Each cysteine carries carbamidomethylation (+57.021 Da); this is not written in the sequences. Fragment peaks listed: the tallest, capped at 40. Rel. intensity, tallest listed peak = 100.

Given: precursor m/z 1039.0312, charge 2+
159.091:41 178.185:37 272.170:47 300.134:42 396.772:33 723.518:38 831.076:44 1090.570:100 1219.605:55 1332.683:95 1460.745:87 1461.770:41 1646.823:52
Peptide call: VMSLWQLETNSQQFLPR
Match confidence: highly likely, 90%
Calculated monoisotopic mass: 2076.0462 Da | Error: +0.8 ppm | Matched intensity: 73% | Protein match: NET1-associated nuclear protein 1 (NAN1, Q02931) | Species: Saccharomyces cerevisiae | Neutral mass: 2076.048 Da | Order taken from the database: V1-L4, T9-L15, P16-R17
Fragment annotation:
1090.570: y9
1332.683: y11
1460.745: y12
1219.605: y10
1646.823: y13
272.170: y2
300.134: b3-H2O
159.091: W immonium

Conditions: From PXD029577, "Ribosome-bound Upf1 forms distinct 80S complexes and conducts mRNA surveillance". Sample from Saccharomyces cerevisiae. Experimental condition: method: Orbitrap Fusion Lumos, C-terminal FLAG tag dataset. The protein sample was treated with trypsin for digestion.